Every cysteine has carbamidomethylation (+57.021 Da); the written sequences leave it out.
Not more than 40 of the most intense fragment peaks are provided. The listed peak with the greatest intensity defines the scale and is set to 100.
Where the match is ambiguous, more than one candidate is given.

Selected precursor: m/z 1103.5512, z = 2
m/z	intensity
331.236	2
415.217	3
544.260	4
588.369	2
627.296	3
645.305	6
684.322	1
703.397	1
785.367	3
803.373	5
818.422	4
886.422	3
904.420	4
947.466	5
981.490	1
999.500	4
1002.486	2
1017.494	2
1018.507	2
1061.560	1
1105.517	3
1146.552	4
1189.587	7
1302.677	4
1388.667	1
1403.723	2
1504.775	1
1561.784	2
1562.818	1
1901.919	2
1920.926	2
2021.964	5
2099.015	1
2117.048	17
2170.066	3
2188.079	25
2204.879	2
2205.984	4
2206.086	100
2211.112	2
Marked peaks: {"331.24": "y3", "415.22": "b4", "544.26": "b5", "588.37": "y6", "627.30": "b6-H2O", "645.31": "b6", "684.32": "b7-H2O", "703.40": "y7", "785.37": "b8-H2O", "803.37": "b8", "818.42": "y8", "886.42": "b9-H2O", "904.42": "b9", "947.47": "y9", "999.50": "b10-H2O", "1002.49": "b19++", "1017.49": "b10", "1018.51": "b10 isotope", "1146.55": "b11", "1189.59": "y11", "1302.68": "y12", "1388.67": "b13", "1403.72": "y13", "1504.78": "y14", "1561.78": "y15", "1920.93": "y18", "2021.96": "y19", "2099.02": "b20-H2O", "2117.05": "b20", "2206.09": "precursor"}
Best candidate: ALTEETGTTIEIEDDGTVKIA
Assignment confidence: almost certain
Other contenders: none close
Bonds covered: 17 of 20
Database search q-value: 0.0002
Protein match: Polyribonucleotide nucleotidyltransferase (pnp, Q8X9M3)
Peptide ends: one end was not made by the enzyme

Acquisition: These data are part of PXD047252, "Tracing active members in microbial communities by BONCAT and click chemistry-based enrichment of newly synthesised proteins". The study's record names Saccharomyces cerevisiae and Escherichia coli str. K-12 substr. W3110. Ball-mill lysis, acetone or methanol/chloroform protein extraction, click-chemistry biotin tagging, enrichment on amino acid-blocked streptavidin beads with DTT elution, FASP tryptic digestion; nanoLC timsTOF Pro in PASEF mode. The sample: extract: newly synthesised protein eluate (amino acid-blocked streptavidin beads). Proteolysis: trypsin. Mass spectrometer: Bruker Daltonics timsTOF series.